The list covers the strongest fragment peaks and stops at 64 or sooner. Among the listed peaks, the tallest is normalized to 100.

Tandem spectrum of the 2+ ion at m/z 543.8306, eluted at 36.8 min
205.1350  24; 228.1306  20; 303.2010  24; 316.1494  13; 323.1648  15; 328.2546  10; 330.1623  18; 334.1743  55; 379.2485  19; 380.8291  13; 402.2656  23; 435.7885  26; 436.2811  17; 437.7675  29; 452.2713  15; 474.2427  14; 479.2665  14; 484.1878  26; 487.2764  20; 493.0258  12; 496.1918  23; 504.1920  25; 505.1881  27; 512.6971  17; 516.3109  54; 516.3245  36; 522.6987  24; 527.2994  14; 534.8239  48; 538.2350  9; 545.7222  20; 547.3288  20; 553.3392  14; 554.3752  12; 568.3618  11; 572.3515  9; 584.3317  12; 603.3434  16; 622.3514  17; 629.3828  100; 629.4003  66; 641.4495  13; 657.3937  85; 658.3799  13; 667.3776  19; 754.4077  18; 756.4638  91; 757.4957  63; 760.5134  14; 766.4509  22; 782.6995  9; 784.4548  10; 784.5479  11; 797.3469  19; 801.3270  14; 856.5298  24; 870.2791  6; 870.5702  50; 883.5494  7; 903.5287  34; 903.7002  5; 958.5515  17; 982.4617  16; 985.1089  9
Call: TDLKLNVVGK (0.99)
PTMs: none
Elemental formula: C48H87N13O15
Precursor mass error: +2.0 ppm
Explained intensity: 29%
Cleavages seen: 6 of 9
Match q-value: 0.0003
Measured neutral mass: 1085.647 Da
Explained peaks:
y3 +VGK 303.2010
y4 +V 402.2656
y5 +N 516.3109
y6 +L 629.4003
y7 +K 757.4957
y7(2+) 379.2485
y8 +L 870.5702
y8(2+) 435.7885
b3 +TDL 330.1623
b7 784.4548
b5-H2O 553.3392
b6-H2O 667.3776
b7-H2O 766.4509
precursor-H2O(2+) 534.8239

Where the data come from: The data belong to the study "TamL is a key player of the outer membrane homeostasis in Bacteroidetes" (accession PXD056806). Organism of origin: Flavobacterium johnsoniae. Experimental condition: medium: CYE medium. The proteins had been digested by trypsin. Spectra from timsTOF Pro.